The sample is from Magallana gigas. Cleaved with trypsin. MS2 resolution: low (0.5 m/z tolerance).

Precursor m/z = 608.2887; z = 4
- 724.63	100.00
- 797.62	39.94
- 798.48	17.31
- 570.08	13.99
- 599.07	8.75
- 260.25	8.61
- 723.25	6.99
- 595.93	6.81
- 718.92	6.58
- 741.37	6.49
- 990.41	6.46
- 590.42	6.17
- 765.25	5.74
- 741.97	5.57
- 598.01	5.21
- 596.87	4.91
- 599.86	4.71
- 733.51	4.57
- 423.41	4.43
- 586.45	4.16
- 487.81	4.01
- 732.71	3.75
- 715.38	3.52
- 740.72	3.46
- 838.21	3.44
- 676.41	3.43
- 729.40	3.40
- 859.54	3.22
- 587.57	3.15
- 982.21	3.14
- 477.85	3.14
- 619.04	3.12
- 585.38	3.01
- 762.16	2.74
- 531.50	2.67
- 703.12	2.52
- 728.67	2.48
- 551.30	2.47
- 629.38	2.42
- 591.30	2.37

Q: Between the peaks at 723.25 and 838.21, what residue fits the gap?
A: The two peaks differ by 114.96; this matches aspartate (D), residue mass 115.03.

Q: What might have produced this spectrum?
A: HADINGDDKLDFDEWRQDLK
Match confidence: 99%
Other possibilities: none

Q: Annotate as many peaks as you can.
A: 724.63: b(18)+++; 570.08: y(13)+++; 260.25: y(2); 723.25: b(7); 838.21: b(8); 676.41: y(10)++; 551.30: b(5)

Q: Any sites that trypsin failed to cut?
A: Missed cleavage count: 2; located after K9 and R16.